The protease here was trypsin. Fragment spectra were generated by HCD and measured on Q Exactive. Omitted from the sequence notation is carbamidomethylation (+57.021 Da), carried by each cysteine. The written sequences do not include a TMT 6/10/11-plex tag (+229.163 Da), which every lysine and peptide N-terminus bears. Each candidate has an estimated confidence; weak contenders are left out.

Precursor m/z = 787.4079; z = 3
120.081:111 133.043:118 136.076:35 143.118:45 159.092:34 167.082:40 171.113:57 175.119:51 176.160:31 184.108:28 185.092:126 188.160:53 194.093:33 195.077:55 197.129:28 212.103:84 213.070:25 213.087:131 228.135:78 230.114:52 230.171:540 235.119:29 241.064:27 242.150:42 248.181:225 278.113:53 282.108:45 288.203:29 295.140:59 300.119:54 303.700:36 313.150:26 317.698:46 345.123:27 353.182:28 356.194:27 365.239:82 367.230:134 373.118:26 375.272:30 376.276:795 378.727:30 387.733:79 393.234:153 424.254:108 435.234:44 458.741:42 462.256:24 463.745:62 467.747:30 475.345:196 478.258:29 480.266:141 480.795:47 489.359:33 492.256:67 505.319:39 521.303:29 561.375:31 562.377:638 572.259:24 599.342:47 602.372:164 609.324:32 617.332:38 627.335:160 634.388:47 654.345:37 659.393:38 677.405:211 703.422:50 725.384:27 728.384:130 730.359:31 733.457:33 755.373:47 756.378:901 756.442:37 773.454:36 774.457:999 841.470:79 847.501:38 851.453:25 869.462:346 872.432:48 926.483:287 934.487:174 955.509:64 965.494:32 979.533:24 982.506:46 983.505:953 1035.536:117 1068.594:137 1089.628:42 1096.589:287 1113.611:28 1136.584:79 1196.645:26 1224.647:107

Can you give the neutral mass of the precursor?
2359.202 Da = 3 × (m/z − 1.00728).

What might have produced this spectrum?
YSFEIGGLQTTCPDSVK (very high, 99%)

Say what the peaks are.
y1 at 376.276; y2 at 475.345; y3 at 562.377; y4 at 677.405; y5 at 774.457; y5^2 at 387.733; y6 at 934.487; y6^2 at 467.747; y7 at 1035.536; y8 at 1136.584; b1 at 393.234; b2 at 480.266; b3 at 627.335; b4 at 756.378; b5 at 869.462; b6 at 926.483; b7 at 983.505; b8 at 1096.589; b9 at 1224.647; y4-H2O at 659.393; y5-H2O at 756.442; y5-H2O^2 at 378.727; y6-H2O^2 at 458.741; b2-H2O at 462.256; b3-H2O at 609.324; b5-H2O at 851.453; b7-H2O at 965.494; a1 at 365.239; a3 at 599.342; a4 at 728.384; a5 at 841.470; a7 at 955.509; a8 at 1068.594; a9 at 1196.645; internal-IG-CO at 143.118; internal-IG at 171.113; internal-PD-CO at 185.092; internal-QT-H2O at 212.103; internal-PD at 213.087; internal-IGG at 228.135; internal-QT at 230.114; internal-LQ at 242.150; internal-PDS-H2O at 282.108; internal-PDS at 300.119; internal-GGLQ at 356.194; internal-CPD at 373.118; imm(F) at 120.081; imm(C(cam)) at 133.043; imm(Y) at 136.076; whole tag at 230.171

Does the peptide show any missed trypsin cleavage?
There are none.

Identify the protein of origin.
Alpha-N-acetylgalactosaminide alpha-2,6-sialyltransferase 1 (ST6GALNAC1, Q9NSC7), residues 268 to 284.

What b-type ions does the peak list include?
b1, b2, b3, b4, b5, b6, b7, b8 and b9.